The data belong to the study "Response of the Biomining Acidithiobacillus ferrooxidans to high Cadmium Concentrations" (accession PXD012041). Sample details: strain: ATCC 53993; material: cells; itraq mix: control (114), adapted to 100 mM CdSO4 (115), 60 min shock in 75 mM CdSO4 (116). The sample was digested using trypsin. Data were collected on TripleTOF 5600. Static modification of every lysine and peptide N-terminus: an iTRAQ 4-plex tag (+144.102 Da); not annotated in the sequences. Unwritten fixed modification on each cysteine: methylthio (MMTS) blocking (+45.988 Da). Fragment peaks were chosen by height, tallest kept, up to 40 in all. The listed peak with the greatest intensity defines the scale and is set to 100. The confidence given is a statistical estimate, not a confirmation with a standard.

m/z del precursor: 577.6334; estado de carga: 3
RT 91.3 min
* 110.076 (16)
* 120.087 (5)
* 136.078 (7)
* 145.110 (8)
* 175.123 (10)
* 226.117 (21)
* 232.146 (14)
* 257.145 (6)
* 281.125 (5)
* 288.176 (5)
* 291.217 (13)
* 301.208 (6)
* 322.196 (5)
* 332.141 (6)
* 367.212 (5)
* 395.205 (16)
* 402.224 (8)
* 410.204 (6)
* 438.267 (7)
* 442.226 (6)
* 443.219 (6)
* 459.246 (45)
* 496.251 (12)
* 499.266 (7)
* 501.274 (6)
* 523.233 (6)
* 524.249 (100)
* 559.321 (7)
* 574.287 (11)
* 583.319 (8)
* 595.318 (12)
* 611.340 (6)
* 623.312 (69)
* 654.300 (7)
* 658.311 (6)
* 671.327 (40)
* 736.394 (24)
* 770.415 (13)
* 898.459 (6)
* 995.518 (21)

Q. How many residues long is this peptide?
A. 13 amino acid residues.

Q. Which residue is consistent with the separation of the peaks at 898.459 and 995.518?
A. The gap amounts to 97.059; the matching residue is proline (P) at residue mass 97.053.

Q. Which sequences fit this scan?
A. SYEVIPQVPDHFR (0.99)

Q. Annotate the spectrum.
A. y3 +HFR 459.246, y5 +PD 671.327, y7 +QV 898.459, y8 +P 995.518, b2 +SY 395.205, b3 +E 524.249, b4 +V 623.312, b5 +I 736.394, y3-NH3 442.226, y5-NH3 654.300, y10-H2O^2 595.318, a2 367.212, a3 496.251, int PQ 226.117, imm Y 136.078, whole tag 145.110

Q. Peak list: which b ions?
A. b2, b3, b4 and b5.